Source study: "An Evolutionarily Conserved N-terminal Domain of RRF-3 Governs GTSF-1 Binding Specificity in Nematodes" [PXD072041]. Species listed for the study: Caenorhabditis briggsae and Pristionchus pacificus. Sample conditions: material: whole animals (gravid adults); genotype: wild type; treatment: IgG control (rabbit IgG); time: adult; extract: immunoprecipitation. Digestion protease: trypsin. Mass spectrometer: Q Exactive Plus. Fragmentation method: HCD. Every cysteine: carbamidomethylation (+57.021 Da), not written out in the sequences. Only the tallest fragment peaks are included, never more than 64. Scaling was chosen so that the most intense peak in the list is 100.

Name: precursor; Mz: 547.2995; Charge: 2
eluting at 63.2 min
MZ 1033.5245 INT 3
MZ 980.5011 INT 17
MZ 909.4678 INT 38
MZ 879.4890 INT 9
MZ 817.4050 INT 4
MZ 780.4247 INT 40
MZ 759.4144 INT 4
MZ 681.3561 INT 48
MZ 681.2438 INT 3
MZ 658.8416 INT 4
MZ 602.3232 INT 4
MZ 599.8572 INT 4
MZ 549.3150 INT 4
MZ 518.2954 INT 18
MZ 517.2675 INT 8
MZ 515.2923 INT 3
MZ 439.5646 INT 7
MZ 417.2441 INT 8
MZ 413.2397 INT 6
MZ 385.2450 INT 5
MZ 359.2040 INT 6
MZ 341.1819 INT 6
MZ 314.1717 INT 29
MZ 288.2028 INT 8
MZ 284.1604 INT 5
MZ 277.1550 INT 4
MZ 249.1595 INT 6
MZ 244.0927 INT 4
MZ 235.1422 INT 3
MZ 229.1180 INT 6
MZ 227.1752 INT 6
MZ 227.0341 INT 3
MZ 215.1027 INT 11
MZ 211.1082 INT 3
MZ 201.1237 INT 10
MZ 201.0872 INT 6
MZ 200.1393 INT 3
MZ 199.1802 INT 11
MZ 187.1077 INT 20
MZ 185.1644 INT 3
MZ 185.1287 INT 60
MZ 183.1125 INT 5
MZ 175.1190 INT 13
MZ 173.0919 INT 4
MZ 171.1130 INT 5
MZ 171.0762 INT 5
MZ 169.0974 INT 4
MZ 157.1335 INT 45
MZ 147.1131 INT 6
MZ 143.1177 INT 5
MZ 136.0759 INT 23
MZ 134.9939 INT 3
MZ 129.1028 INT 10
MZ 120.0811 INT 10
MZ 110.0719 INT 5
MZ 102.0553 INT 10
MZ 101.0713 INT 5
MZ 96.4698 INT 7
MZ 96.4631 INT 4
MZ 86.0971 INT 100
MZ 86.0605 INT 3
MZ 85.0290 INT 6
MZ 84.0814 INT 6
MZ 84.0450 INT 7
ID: LAEVYTELR [0.99]
Modified residues: none
Molecular formula: C49H80N12O16
Theoretical neutral mass: 1092.5815 Da
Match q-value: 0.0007
Measured neutral mass: 1092.584 Da
Interpreted peaks:
84.0450  E-H2O immonium
86.0971  L/I immonium
102.0553  E immonium
136.0759  Y immonium
157.1335  a2
173.0919  int. AE-CO
175.1190  y1
185.1287  b2
201.0872  int. AE
201.1237  int. EV-CO
211.1082  int. EV-H2O
229.1180  int. EV
288.2028  y2
314.1717  b3
341.1819  y5++
385.2450  a4
413.2397  b4
417.2441  y3
518.2954  y4
681.3561  y5
780.4247  y6
909.4678  y7
980.5011  y8